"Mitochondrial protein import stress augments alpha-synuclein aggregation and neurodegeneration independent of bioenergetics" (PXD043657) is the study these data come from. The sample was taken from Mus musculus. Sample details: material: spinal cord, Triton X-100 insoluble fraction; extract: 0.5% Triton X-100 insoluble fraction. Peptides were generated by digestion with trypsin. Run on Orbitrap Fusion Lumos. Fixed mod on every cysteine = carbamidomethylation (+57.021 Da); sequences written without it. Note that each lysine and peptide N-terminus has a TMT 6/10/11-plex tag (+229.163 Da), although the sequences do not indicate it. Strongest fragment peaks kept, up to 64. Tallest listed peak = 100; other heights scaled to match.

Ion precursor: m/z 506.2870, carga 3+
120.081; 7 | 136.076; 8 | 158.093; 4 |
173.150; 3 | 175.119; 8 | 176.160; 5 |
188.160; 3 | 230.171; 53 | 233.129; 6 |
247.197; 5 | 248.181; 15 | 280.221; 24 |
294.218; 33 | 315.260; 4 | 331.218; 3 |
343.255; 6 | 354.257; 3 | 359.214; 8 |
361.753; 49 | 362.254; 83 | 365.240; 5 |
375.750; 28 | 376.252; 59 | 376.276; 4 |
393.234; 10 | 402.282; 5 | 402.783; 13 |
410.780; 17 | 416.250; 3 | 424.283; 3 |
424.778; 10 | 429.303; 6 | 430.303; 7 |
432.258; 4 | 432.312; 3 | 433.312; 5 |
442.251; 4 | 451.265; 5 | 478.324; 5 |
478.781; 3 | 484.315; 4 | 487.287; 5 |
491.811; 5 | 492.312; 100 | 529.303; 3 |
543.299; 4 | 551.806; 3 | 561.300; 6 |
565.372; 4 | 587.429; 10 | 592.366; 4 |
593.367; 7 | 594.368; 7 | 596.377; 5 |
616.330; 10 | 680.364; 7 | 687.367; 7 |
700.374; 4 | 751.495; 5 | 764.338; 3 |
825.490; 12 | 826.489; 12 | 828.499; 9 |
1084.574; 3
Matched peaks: y1 +R (175.119) | y4 +ISG (432.258) | y5 +E (561.300) | y8^2 +ALR (451.265) | b1 +W (416.250) | b2 +A (487.287) | b3 +E (616.330) | b4 +A (687.367) | b6^2 +LR (478.781) | b7^2 +E (543.299) | y1-NH3 (158.093) | y6-NH3 (700.374) | y10-NH3 (1084.574) | cleaved tag (230.171)
Peptide: WAEALREISGR 90%
Chemical formula: C64[13C]4H110N19[15N]O19
Calculated mass: 1515.8361 Da
Error: +2.0 ppm
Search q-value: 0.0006
Source protein: V-type proton ATPase catalytic subunit A (Atp6v1a, P50516)
Location: 354-364
Protein's organism: Mus musculus
Neutral mass: 1515.839 Da
Residues whose order the peaks leave open: L5-R6, I8-G10